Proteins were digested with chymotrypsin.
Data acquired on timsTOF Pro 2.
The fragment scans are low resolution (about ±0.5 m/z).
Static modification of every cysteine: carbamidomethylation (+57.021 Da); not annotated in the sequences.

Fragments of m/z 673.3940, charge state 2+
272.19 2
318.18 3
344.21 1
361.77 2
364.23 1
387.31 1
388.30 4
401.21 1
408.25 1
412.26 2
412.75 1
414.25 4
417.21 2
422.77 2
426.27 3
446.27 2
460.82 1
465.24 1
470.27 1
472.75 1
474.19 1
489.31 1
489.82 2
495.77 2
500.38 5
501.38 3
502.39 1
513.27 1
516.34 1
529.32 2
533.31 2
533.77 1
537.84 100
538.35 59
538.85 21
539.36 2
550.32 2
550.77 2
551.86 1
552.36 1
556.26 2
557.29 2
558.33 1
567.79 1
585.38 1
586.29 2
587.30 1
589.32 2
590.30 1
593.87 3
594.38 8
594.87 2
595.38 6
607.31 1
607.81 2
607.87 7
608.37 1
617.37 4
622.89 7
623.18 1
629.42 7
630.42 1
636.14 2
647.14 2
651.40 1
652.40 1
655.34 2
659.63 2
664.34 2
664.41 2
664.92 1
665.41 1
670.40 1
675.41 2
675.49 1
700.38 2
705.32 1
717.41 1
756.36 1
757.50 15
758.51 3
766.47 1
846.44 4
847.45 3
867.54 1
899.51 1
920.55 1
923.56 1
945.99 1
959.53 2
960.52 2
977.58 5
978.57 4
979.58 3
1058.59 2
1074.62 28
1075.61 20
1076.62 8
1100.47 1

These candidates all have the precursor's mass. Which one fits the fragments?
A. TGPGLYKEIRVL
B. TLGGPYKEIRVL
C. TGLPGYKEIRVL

TGLPGYKEIRVL, option C. Matched b and y ions per candidate: 15 for A, 17 for B and 20 for C.

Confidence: 0.99
Assignments:
426.27 b5
500.38 y4
537.84 y9^2+
594.38 y10^2+
607.87 b11^2+
622.89 y11^2+
629.42 y5
630.42 y5 isotope
757.50 y6
758.51 y6 isotope
846.44 b8
977.58 y8
978.57 y8 isotope
1074.62 y9
1075.61 y9 isotope